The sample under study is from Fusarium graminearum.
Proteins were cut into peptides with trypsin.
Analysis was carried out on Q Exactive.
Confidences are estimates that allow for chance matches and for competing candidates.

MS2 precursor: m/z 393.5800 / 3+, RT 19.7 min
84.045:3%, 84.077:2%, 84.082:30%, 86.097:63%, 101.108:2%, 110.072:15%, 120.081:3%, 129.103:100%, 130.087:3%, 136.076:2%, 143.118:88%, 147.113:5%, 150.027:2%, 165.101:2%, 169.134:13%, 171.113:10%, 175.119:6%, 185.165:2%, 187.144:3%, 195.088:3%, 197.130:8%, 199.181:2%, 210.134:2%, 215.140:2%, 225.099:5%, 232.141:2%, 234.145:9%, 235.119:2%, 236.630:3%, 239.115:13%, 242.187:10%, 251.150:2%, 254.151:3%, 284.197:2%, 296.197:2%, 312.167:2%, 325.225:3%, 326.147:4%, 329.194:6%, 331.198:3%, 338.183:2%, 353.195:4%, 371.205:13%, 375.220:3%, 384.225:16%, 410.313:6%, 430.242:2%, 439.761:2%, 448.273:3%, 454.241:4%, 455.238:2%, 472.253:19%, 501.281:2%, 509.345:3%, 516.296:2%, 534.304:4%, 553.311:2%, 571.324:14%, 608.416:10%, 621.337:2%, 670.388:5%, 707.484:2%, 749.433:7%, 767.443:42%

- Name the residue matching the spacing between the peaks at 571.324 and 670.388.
  Subtraction gives 99.064, which matches the residue mass of valine (V) (99.068).

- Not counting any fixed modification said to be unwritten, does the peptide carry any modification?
  None to report.

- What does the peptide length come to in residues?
  11 amino acid residues.

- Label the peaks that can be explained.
  * 147.113 = y1
* 234.145 = y2
* 371.205 = y3
* 472.253 = y4
* 236.630 = y4²⁺
* 571.324 = y5
* 670.388 = y6
* 767.443 = y7
* 384.225 = y7²⁺
* 448.273 = y8²⁺
* 171.113 = b2
* 284.197 = b3
* 509.345 = b5
* 608.416 = b6
* 707.484 = b7
* 129.103 = y1-H2O
* 130.087 = y1-NH3
* 353.195 = y3-H2O
* 454.241 = y4-H2O
* 553.311 = y5-H2O
* 749.433 = y7-H2O
* 375.220 = y7-H2O²⁺
* 439.761 = y8-NH3²⁺
* 296.197 = b6-NH3²⁺
* 143.118 = a2
* 169.134 = int PV-CO
* 197.130 = int PV
* 225.099 = int HS
* 239.115 = int TH
* 242.187 = int IK
* 325.225 = int KPV
* 326.147 = int THS
* 338.183 = int VTH
* 534.304 = int PVVTH
* 621.337 = int PVVTHS
* 84.082 = imm K-NH3
* 86.097 = imm L/I
* 101.108 = imm K
* 110.072 = imm H

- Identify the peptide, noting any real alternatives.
  GIIKPVVTHSK
Conf.: 99%

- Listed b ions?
  b2, b3, b5, b6 and b7.

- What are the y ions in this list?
  y1, y2, y3, y4, y5, y6, y7 and y8.

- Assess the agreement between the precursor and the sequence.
  m/z (calc) = 393.5800; error = -0.1 ppm.

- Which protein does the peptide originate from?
  40S ribosomal protein S25 (FUG_LOCUS355982, A0A2H3FH46, Gibberella zeae), residues 72 to 82; the same sequence is also encoded elsewhere (other genes: 1).